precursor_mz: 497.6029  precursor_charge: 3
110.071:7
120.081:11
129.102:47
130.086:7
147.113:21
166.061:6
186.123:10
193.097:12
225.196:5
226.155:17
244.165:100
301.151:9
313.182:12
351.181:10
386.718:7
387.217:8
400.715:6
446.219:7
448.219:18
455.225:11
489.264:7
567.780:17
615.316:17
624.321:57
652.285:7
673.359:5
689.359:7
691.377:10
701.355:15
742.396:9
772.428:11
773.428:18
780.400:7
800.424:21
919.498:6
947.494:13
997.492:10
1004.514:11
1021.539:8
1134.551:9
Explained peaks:
mz,ion
147.113,y1
244.165,y2
691.377,y6
689.359,y11^2
701.355,b5
351.181,b5^2
800.424,b6
400.715,b6^2
947.494,b7
1004.514,b8
624.321,b10^2
129.102,y1-H2O
130.086,y1-NH3
226.155,y2-H2O
772.428,y7-H2O
386.718,y7-H2O^2
387.217,y7-NH3^2
615.316,b10-H2O^2
673.359,a5
919.498,a7
186.123,internal-GK
301.151,internal-GKD
448.219,internal-FGKD
110.071,imm H
120.081,imm F
Sequence: IHRYMVFGKDPK (prob. 0.99)
Calculated monoisotopic mass: 1489.7864 Da
Mass error: +0.3 ppm
Bonds covered: 7 of 11
Source protein: Polysaccharide deacetylase (Amuc_1616, B2ULZ2)
Neutral mass: 1489.787 Da
Residues the ladder does not order: H2-M5, K9-D10

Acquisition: The sample originates from Akkermansia muciniphila ATCC BAA-835. The sample: strain: MucT (ATCC BAA-835); material: cells; medium: basal medium; treatment: vehicle control; time: 12 h. Enzymatic digestion was performed using trypsin. The measurements used Orbitrap Exploris 480 as the mass spectrometer and HCD for fragmentation.